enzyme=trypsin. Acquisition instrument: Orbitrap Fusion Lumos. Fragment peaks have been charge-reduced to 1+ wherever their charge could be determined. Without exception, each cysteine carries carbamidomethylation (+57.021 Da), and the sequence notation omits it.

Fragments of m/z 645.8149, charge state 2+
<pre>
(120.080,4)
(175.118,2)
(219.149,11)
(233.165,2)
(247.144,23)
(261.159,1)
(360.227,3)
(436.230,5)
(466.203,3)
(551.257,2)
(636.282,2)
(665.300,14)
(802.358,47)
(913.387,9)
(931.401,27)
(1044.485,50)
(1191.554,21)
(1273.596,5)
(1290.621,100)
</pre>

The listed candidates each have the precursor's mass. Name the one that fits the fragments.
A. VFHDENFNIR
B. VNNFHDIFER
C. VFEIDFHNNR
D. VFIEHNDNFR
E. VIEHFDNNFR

(D)
b and y ions that find a matching peak: 4 for A, 2 for B, 5 for C, 11 for D and 4 for E.

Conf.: 99%
Explained peaks:
120.08  F immonium
175.12  y1
219.15  a2
233.17  FI-CO internal
247.14  b2
261.16  FI internal
360.23  b3
436.23  y3
466.20  y7²⁺
551.26  y4
665.30  y5
802.36  y6
913.39  y7-H2O
931.40  y7
1044.49  y8
1191.55  y9
1290.62  precursor